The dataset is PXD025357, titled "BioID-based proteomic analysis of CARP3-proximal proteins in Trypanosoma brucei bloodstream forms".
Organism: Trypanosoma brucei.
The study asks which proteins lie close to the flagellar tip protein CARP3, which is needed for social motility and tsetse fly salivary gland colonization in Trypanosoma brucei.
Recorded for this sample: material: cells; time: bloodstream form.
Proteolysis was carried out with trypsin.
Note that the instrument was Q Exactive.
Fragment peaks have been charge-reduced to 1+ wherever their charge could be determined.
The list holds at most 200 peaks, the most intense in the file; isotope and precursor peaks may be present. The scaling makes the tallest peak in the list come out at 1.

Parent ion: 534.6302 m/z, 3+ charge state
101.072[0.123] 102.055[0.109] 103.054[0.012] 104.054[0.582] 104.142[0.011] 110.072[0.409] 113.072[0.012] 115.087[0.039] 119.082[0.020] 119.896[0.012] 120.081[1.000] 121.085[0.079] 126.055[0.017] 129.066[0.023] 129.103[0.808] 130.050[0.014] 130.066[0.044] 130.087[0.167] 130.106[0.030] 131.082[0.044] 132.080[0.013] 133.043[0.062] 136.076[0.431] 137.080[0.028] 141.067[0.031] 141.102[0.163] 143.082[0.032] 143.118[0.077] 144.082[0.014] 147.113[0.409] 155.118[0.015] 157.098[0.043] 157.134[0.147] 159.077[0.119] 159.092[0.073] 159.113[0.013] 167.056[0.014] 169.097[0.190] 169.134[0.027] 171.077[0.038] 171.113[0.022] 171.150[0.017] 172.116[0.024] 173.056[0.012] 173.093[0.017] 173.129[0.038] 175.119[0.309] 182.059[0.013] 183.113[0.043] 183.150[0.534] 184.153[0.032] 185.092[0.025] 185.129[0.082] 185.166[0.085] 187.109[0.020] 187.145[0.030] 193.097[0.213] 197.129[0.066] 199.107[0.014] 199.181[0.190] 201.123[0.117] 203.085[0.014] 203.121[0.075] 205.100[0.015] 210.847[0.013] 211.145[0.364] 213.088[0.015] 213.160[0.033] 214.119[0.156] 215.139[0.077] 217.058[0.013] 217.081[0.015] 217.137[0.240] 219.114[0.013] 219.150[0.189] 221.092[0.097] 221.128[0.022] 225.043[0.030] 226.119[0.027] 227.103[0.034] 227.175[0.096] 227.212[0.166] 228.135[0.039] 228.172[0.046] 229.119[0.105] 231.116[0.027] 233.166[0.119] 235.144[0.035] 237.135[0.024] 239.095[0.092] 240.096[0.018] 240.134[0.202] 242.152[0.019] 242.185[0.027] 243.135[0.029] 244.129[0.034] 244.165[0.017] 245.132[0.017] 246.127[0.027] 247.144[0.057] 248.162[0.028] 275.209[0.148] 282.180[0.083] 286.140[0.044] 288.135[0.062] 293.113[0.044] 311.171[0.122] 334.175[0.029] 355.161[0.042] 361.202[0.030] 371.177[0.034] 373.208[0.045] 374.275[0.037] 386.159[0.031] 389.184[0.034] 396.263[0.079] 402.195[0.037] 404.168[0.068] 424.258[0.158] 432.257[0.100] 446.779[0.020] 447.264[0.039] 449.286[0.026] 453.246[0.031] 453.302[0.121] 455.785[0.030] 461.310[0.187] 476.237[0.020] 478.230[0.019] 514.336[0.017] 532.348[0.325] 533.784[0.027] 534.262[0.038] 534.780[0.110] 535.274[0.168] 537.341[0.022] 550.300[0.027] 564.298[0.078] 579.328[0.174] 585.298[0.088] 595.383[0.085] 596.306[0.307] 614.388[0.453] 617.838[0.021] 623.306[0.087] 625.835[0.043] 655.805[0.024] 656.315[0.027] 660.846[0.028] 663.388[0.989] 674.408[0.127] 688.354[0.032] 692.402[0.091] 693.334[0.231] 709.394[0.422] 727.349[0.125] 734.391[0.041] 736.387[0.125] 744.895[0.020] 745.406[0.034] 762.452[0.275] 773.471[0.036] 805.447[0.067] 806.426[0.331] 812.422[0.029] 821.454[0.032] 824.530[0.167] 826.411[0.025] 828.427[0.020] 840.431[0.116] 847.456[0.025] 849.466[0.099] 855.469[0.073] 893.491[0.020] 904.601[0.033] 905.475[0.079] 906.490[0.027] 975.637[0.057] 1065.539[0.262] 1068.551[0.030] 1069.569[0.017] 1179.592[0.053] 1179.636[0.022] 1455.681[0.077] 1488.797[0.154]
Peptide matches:
- LPAAALGDMVMASVKK | 99%
Modified residues: none
Formula: C70H124N18O20S2
Calculated monoisotopic mass: 1600.8681 Da
Error: +0.4 ppm
Bonds covered: 13 of 15
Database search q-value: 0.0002
Protein match: 60S ribosomal protein L23, putative (Tb09.211.2630, Q38DP2)
Order not shown by the fragments: G7-D8
Annotation:
147.113,y1
275.209,y2
374.275,y3
461.310,y4
532.348,y5
663.388,y6
762.452,y7
893.491,y8
1065.539,y10
1488.797,y15
744.895,y15++
211.145,b2
282.180,b3
424.258,b5
537.341,b6
709.394,b8
840.431,b9
129.103,y1-H2O
130.087,y1-NH3
514.336,y5-H2O
736.387,y15-NH3++
183.150,a2
396.263,a5
214.119,internal AAA
240.134,internal PAA
242.152,internal ALG
286.140,internal LGD
311.171,internal PAAA
389.184,internal VMAS
104.054,imm M
184.153,a2 isotope